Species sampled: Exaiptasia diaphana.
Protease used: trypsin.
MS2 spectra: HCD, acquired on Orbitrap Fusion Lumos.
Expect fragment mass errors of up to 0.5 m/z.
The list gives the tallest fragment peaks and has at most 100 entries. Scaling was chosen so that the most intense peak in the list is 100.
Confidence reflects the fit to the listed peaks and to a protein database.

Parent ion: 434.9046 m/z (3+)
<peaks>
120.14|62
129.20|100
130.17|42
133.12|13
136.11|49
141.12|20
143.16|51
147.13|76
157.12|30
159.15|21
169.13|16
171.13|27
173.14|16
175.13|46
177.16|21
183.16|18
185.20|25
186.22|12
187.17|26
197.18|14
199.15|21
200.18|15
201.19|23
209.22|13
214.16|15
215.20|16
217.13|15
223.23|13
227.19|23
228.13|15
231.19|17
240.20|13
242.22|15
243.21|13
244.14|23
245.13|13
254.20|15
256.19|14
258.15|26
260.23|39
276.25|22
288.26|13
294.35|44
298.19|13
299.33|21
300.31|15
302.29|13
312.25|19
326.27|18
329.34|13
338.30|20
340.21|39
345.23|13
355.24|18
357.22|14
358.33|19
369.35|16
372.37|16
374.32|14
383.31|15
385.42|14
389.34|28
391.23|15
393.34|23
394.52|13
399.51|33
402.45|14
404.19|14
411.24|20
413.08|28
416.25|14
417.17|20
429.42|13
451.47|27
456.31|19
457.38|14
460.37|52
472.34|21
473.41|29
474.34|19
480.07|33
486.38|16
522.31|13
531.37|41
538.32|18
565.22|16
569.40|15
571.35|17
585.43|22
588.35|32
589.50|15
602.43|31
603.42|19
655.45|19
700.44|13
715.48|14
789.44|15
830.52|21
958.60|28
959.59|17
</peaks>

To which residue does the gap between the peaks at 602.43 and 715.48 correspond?
A residue mass of 113.08, that of leucine or isoleucine (L/I), matches the observed gap of 113.05.

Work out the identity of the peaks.
  147.13 y1 +K
  473.41 y4 +AVR
  602.43 y5 +E
  715.48 y6 +I
  958.60 y9 +GAD
  480.07 y9 2+
  175.13 b2 +SS
  345.23 b4 +GI
  588.35 b7 +GAD
  129.20 y1-H2O
  456.31 y4-NH3
  585.43 y5-NH3
  157.12 b2-H2O
  214.16 b3-H2O
  451.47 y8 2+ or b10 2+
  830.52 y7 or b9
  589.50 b7 isotope
  959.59 y9 isotope

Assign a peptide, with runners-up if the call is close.
SSGIGADIEAVRK
Probability correct: 99%
Competing matches: nothing close

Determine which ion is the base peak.
The ion y1-H2O gives the peak at m/z 129.20; it corresponds to the last residue (K), charge 1+ after loss of water.

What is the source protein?
Dystrophin (A0A913WTM4), residues 89 to 101.

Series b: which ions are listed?
b2, b4 and b7.